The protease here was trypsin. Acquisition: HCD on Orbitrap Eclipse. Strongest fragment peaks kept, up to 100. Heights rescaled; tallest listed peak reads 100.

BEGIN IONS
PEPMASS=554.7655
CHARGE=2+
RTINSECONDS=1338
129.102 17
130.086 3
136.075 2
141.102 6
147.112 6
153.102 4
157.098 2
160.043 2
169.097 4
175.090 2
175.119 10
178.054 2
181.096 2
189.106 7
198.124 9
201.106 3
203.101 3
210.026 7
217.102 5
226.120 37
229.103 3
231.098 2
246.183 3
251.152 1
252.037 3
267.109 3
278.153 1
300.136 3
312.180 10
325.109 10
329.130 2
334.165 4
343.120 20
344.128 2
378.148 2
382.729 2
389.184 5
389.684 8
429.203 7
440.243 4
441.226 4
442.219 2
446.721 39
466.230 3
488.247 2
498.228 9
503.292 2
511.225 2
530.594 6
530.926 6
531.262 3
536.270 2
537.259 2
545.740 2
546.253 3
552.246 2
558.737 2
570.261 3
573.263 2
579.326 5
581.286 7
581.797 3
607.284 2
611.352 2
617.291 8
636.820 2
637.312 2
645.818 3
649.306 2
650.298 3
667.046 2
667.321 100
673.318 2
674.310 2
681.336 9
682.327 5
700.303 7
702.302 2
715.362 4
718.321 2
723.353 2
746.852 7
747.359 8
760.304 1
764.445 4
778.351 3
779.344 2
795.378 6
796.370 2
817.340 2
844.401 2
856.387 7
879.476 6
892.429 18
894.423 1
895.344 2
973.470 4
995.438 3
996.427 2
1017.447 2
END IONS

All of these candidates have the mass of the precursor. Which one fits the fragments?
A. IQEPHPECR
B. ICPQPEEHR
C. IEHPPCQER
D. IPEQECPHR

(B)
Count of matched b and y ions: 3 for A, 13 for B, 3 for C and 5 for D.

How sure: very high, 99%
Ion assignments:
175.119: y1
189.106: a2
198.124: PQ-CO internal
217.102: b2
226.120: PQ internal
267.109: EH internal
312.180: y2
329.130: CPQ internal
334.165: y5++
389.184: y6-H2O++
389.684: y6-NH3++
441.226: y3
442.219: b4
446.721: y7++
498.228: y8++
546.253: prec-NH3++
552.246: y4-H2O
570.261: y4
649.306: y5-H2O
650.298: b6-H2O
667.321: y5
718.321: PQPEEH internal
778.351: y6-NH3
779.344: b7-H2O
795.378: y6
892.429: y7
995.438: y8